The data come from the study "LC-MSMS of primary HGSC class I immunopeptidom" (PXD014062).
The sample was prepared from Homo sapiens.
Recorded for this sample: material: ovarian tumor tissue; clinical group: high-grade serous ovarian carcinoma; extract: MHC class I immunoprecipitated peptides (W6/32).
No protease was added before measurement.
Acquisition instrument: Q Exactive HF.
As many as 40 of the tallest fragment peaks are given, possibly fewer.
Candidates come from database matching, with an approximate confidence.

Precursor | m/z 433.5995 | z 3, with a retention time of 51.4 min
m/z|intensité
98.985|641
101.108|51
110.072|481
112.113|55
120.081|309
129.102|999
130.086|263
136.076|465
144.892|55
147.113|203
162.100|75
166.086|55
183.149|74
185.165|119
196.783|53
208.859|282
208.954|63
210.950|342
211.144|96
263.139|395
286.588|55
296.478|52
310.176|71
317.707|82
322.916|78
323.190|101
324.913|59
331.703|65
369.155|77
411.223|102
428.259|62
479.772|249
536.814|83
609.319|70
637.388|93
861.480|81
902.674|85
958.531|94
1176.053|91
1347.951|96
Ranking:
1) KVLPSHLITYK | 99%
Molecular formula: C62H103N15O15
Monoisotopic mass: 1297.7758 Da
Backbone bonds with an ion: 6 of 10
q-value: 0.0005
Protein: Ankyrin repeat domain-containing protein SOWAHC (SOWAHC, Q53LP3)
Neutral mass: 1297.777 Da
Residues whose order the peaks leave open: K1-L3, S5-H6
Ion assignments: 147.11 (y1), 310.18 (y2), 411.22 (y3), 637.39 (y5), 861.48 (y7), 958.53 (y8), 479.77 (y8^2), 331.70 (b6^2), 129.10 (y1-H2O), 130.09 (y1-NH3), 211.14 (b2-NH3), 323.19 (b6-NH3^2), 101.11 (a1), 110.07 (imm. H), 136.08 (imm. Y)